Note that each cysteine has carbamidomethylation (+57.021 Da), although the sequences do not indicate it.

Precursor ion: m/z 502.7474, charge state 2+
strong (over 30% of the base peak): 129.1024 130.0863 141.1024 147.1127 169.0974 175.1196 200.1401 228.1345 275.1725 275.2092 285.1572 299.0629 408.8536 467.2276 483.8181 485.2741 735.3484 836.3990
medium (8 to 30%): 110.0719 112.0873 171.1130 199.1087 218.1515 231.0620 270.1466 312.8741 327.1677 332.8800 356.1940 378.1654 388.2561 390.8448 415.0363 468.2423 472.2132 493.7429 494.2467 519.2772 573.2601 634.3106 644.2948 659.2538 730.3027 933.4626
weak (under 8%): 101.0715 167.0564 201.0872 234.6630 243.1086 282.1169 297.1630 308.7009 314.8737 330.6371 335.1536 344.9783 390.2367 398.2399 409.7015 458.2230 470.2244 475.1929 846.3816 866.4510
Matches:
1) APTTDEDKK | 99%
Share of listed intensity explained: 46%
Bonds covered: 8 of 8
Precursor neutral mass: 1003.480 Da
Order taken from the database: none
Ions assigned: y_1-H2O = 129.1024, y_1-NH3 = 130.0863, a_2 = 141.1024, y_1 = 147.1127, b_2 = 169.0974, b_3 = 270.1466, y_2 = 275.2092, y_3 = 390.2367, y_7-H2O^2 = 409.7015, y_8-H2O^2 = 458.2230, y_8^2 = 467.2276, prec-H2O^2 = 493.7429, y_4 = 519.2772, y_5 = 634.3106, internal PTTDED = 659.2538, b_7 = 730.3027, y_6 = 735.3484, y_7 = 836.3990, y_8 = 933.4626

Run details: The specimen is from Homo sapiens. Experimental condition: material: cell line; strain: DOV13. The protease here was trypsin. Fragmentation technique: HCD.